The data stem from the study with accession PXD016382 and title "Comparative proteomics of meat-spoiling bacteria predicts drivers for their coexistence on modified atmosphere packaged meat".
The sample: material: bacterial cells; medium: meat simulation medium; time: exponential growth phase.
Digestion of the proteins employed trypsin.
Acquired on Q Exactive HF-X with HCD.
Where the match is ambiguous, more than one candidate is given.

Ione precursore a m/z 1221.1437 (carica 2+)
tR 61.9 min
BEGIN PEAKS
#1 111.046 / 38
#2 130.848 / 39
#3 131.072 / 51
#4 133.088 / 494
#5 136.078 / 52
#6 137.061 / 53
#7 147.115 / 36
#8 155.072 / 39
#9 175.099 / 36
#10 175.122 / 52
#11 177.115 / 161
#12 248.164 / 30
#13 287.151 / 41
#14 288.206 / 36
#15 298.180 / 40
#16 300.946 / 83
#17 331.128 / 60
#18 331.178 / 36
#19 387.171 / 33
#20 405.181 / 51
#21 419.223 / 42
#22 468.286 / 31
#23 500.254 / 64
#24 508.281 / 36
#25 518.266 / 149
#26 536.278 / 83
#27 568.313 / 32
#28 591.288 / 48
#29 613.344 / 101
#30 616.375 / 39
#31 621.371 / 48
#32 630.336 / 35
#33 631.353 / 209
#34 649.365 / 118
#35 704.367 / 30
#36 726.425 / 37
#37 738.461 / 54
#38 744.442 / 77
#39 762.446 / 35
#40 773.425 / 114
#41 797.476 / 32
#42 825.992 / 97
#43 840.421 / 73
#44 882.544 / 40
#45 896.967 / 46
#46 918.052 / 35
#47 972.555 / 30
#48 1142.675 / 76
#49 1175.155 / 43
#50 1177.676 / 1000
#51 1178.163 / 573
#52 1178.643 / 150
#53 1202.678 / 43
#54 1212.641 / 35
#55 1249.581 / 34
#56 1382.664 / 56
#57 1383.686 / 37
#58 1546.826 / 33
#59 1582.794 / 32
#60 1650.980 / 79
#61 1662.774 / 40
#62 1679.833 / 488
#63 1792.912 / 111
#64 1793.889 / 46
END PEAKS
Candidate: IGYTTILPSINNTNNNFFELR
Chance of being right: 0.90
Next best: none in contention
Monoisotopic mass: 2440.2387 Da; Matched intensity: 29%; Protein match: Small ribosomal subunit biogenesis GTPase RsgA (rsgA, A0A9Q3SWS1); Protein positions: 135-155; Protein's organism: Leuconostoc gasicomitatum; Order not shown by the fragments: I1-T5, S9-I10, N11-E19
Annotated peaks:
136.078  immonium Y
175.122  y1
288.206  y2
298.180  LPS internal
508.281  a5
518.266  b5-H2O
536.278  b5
621.371  a6
631.353  b6-H2O
649.365  b6
744.442  b7-H2O
762.446  b7
840.421  y14++
896.967  y15++
1212.641  precursor-NH3++
1382.664  y11
1582.794  y13
1679.833  y14
1792.912  y15